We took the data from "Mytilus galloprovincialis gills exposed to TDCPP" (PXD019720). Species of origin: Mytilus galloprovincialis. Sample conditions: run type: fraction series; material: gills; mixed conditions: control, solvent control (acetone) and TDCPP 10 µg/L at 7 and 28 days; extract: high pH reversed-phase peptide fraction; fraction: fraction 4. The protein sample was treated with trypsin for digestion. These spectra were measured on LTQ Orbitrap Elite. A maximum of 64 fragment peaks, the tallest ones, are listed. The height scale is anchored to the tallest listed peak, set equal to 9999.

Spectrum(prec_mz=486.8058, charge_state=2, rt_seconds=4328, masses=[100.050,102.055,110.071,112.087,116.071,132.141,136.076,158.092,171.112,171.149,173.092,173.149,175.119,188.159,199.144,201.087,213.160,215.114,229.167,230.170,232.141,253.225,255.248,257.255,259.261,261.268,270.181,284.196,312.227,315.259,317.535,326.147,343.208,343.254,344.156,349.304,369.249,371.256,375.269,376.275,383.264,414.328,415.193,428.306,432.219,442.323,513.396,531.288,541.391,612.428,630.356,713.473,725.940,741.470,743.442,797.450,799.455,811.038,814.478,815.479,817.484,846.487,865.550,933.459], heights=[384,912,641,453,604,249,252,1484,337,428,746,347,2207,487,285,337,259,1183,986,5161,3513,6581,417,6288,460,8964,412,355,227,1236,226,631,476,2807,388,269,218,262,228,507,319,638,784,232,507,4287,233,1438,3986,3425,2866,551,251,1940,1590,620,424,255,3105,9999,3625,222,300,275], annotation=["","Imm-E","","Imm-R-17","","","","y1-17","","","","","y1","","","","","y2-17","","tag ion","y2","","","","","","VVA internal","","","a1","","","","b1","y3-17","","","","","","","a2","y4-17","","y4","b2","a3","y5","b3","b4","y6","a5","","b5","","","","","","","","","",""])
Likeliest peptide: [TMT6plex]-LVVAEGR [almost certain, 99%]
Modifications: a TMT 6/10/11-plex tag on the N-terminus; Elemental formula: C40[13C]4H78N11[15N]O12; Precursor error: +0.4 ppm; Backbone bonds with an ion: 6 of 6; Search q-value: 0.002; Neutral mass: 971.597 Da; Residues the ladder does not order: none